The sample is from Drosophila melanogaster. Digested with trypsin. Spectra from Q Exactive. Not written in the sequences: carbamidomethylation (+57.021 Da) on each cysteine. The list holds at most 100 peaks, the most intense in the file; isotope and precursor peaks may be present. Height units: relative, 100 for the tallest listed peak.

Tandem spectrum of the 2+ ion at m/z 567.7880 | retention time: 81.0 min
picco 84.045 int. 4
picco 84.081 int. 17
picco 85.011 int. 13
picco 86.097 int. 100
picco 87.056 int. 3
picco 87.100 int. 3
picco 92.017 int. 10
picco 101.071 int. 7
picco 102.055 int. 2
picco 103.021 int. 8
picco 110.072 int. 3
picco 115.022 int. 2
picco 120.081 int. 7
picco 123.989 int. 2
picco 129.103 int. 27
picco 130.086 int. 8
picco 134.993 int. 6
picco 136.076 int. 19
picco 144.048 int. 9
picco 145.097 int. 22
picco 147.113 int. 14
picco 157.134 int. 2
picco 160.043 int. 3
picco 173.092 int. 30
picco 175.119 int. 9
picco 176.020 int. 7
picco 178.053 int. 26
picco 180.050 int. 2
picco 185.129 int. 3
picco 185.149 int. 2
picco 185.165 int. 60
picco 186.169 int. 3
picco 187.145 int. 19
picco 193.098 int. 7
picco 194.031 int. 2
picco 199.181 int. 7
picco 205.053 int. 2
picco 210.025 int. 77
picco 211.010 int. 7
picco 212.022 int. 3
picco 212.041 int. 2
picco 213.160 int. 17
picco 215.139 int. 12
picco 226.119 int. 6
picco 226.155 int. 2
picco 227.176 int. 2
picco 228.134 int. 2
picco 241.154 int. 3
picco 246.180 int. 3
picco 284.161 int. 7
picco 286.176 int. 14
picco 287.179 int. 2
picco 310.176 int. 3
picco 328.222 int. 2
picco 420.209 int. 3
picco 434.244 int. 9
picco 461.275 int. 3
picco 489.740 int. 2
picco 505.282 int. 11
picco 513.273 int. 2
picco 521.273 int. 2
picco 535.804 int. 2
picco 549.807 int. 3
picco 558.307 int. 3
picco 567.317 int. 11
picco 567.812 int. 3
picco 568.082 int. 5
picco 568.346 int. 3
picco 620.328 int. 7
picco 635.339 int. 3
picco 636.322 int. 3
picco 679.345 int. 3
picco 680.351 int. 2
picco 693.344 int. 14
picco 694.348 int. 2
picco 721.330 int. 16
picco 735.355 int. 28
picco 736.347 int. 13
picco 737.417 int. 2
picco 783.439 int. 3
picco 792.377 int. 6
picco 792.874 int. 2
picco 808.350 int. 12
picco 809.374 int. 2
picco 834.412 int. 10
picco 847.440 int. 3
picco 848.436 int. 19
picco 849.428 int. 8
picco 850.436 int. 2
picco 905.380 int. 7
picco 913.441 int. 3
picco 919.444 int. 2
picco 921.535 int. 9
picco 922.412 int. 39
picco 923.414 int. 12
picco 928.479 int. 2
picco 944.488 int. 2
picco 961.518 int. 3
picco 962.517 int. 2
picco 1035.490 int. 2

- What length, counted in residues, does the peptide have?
  Its length is 11 residues.

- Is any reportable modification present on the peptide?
  No, none to report.

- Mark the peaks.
  147.11 [y1]; 246.18 [y2]; 434.24 [y4]; 505.28 [y5]; 636.32 [y6]; 693.34 [y7]; 922.41 [y9]; 1035.49 [y10]; 213.16 [b2]; 129.10 [y1-H2O]; 130.09 [y1-NH3]; 905.38 [y9-NH3]; 310.18 [b3-NH3]; 185.17 [a2]; 84.08 [immonium K-NH3]; 86.10 [immonium L/I]; 87.06 [immonium N]; 87.10 [immonium L/I isotope]; 186.17 [a2 isotope]; 694.35 [y7 isotope]; 923.41 [y9 isotope]

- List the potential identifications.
  - VLNDGMAGMVK - very strong, 99%
Probable co-eluting peptide: TALLDSLSGEK (2+, m/z 567.31): 173.09 [b2]; 286.18 [b3]; 420.21 [y4]; 620.33 [y6]; 735.36 [y7]; 848.44 [y8]; 961.52 [y9]